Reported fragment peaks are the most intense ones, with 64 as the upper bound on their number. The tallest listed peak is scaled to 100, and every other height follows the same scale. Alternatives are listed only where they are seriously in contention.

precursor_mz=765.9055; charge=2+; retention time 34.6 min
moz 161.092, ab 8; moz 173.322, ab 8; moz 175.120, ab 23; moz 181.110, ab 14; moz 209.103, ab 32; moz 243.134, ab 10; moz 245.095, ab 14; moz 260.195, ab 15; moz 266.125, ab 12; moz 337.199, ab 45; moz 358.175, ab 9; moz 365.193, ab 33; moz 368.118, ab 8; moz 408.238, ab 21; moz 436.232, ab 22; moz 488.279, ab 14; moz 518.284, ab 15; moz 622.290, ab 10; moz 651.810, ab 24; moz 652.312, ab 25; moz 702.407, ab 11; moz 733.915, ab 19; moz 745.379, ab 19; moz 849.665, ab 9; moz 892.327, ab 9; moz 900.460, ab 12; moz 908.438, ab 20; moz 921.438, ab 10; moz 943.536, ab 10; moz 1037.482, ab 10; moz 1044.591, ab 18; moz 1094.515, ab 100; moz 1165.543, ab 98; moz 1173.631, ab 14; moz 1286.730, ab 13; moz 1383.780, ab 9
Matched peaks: 260.195 = y2, 518.284 = y4, 702.407 = y6, 943.536 = y8, 1044.591 = y9, 1173.631 = y10, 1286.730 = y11, 1383.780 = y12, 245.095 = b2, 358.175 = b3, 900.460 = b8
Peptide: M[+15.9949]PLETQLAIEEIK
Probability: 70%
Close rivals: M[+15.9949]PLETQLALEEIK [30%]
Mass alone cannot separate the I and L versions.
Precursor neutral mass: 1529.796 Da

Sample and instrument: Conditions of this sample: organism: Plasmodium falciparum. The protease here was trypsin. The method of fragmentation was HCD.